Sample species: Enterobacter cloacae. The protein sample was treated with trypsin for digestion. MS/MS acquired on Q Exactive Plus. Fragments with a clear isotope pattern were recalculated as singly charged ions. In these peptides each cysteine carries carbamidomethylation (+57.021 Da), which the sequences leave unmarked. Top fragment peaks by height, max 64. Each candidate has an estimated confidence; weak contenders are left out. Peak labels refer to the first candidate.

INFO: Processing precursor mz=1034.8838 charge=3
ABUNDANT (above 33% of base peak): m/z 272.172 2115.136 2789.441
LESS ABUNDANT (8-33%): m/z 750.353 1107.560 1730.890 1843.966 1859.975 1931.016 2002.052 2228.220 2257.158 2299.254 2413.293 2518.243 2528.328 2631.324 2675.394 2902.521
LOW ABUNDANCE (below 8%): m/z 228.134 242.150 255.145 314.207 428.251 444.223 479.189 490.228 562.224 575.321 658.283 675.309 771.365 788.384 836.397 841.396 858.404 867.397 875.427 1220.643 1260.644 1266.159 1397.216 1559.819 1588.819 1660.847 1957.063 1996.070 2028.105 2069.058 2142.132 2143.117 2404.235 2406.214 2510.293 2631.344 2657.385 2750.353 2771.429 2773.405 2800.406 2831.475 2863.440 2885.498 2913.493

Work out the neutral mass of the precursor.
3101.630 Da, which is the difference m/z − 1.00728 multiplied by 3.

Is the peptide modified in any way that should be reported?
Modifications to report: none.

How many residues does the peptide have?
The peptide is 28 residues long.

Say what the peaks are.
228.134 → IN internal
255.145 → y2-NH3
272.172 → y2
314.207 → b3
428.251 → b4
479.189 → PHED internal
490.228 → INFD internal
575.321 → b5
750.353 → y6
858.404 → b8-NH3
875.427 → b8
1107.560 → y9
1220.643 → y10
1559.819 → y13
1859.975 → y16
1931.016 → y17
2002.052 → y18
2115.136 → y19
2228.220 → y20
2299.254 → y21
2413.293 → y22
2528.328 → y23
2657.385 → y24-H2O
2675.394 → y24
2771.429 → y25-H2O
2789.441 → y25
2831.475 → b26
2885.498 → y26-NH3
2902.521 → y26

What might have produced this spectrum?
#1 TVINFDNAIIAAGSRPIELPFIPHEDPR (very high)